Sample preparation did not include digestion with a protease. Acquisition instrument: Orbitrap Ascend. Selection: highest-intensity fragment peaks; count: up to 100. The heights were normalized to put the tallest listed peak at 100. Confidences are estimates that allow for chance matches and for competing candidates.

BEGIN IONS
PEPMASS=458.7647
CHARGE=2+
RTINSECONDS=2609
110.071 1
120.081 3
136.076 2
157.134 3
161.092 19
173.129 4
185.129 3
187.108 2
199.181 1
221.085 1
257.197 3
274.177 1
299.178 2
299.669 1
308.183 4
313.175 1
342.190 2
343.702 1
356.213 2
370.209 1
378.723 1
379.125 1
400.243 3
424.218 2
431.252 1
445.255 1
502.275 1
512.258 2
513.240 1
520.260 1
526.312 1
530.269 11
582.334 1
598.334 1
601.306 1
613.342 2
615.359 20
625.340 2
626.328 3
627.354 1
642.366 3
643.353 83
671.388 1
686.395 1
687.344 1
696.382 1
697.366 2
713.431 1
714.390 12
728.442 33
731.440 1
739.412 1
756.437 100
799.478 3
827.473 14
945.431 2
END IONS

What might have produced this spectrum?
NARTSILAA
How sure: 0.99
Runners-up: none

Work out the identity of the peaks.
161.092: y2; 274.177: y3; 731.440: y7; 342.190: b3; 530.269: b5; 643.353: b6; 756.437: b7; 378.723: b7²⁺; 827.473: b8; 713.431: y7-H2O; 512.258: b5-H2O; 513.240: b5-NH3; 625.340: b6-H2O; 626.328: b6-NH3; 313.175: b6-H2O²⁺; 739.412: b7-NH3; 370.209: b7-NH3²⁺; 502.275: a5; 615.359: a6; 728.442: a7; 799.478: a8; 157.134: int LA-CO; 185.129: int LA